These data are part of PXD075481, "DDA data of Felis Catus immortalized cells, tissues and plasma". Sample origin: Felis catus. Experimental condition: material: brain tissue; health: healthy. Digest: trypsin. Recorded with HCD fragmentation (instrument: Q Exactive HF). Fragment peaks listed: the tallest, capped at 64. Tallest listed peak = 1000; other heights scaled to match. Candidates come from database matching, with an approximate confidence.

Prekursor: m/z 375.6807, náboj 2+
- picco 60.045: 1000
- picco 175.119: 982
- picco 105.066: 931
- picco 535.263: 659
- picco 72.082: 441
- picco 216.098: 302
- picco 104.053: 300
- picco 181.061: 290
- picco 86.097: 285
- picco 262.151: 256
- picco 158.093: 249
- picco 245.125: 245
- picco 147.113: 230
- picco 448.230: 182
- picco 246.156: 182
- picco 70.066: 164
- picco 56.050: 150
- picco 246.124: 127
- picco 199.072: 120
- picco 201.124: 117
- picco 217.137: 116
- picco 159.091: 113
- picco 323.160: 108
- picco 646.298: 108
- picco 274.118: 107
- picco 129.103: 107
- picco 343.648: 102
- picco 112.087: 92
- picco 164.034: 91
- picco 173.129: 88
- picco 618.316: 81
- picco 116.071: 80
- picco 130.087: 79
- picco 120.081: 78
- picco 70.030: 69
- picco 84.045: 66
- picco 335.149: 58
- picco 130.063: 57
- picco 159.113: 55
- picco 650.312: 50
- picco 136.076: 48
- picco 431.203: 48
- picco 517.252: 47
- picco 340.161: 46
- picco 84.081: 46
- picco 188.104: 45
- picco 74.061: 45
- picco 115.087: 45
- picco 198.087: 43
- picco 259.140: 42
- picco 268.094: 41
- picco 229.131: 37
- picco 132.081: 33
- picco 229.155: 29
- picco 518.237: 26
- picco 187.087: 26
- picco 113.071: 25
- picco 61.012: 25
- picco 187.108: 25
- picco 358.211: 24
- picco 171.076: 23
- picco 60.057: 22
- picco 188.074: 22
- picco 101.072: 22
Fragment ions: y1 +R (175.119), y2 +S (262.151), y3 +W (448.230), y4 +S (535.263), y6^2+ +GS (340.161), b3 +AGS (216.098), y1-NH3 (158.093), y2-NH3 (245.125), y3-NH3 (431.203), y4-H2O (517.252), y4-NH3 (518.237), b3-H2O (198.087), a2 (101.072), a3 (188.104), immonium S (60.045), immonium R-NH3 (112.087), immonium W (159.091)
Call: AGSSWSR (prob. 95%)
Calculated mass: 749.3457 Da
Mass error: +1.6 ppm
Share of listed intensity explained: 45%
Cleavages seen: 5 of 6
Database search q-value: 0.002
Protein match: Transmembrane protein 38B (TMEM38B, A0ABI7WTJ4)
Taxon: Felis catus
Observed mass: 749.347 Da
Stretches of unproven order: G2-S3